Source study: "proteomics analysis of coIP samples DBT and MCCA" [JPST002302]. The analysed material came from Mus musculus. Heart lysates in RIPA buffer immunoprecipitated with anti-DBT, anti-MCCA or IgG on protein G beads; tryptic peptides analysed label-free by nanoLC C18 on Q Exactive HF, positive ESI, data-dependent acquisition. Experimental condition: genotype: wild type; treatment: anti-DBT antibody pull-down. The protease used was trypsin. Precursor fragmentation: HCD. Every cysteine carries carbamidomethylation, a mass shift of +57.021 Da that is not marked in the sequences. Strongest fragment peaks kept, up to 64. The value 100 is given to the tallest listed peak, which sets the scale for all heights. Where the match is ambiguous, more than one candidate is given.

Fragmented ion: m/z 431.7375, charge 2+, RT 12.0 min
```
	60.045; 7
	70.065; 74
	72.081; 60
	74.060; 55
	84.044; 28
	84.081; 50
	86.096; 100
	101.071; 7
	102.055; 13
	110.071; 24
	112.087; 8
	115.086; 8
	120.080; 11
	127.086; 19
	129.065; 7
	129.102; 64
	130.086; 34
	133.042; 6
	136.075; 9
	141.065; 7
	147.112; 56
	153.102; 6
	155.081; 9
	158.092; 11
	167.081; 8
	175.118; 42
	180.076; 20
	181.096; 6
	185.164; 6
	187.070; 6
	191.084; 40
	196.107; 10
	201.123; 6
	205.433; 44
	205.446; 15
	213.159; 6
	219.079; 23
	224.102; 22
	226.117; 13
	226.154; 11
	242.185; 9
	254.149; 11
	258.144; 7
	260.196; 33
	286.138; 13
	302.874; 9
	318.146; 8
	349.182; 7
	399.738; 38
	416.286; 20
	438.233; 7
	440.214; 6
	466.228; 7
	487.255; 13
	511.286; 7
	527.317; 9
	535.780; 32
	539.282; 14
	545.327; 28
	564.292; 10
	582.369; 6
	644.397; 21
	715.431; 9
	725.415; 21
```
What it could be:
#1 M[Oxidation]AVEGVLK (very strong, 99%)
Modifications: oxidation on M1 | Elemental formula: C37H67N9O12S | Calculated mass: 861.4630 Da | Explained intensity: 54% | Bonds covered: 6 of 7 | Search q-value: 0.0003 | Protein match: von Willebrand factor A domain-containing protein 8 (Vwa8, Q8CC88) | Position in protein: 352-359 | Neutral mass: 861.460 Da
Assigned peaks:
- Imm-L/I, 86.096
- y1-H2O, 129.102
- Imm-V, 72.081
- y1, 147.112
- Imm-K-NH3, 84.081
- a2, 191.084
- precursor-CH4SO++, 399.738
- y1-NH3, 130.086
- y2, 260.196
- y5, 545.327
- Imm-E-H2O, 84.044
- b2, 219.079
- y6, 644.397
- y4, 416.286
- b6-CH4SO, 539.282
- Imm-E, 102.055
- int VEG, 286.138
- b3-CH4SO, 254.149
- y5-H2O, 527.317
- y2-H2O, 242.185
- b2-CH4SO, 155.081
- y7, 715.431
- b3, 318.146
- b5-CH4SO, 440.214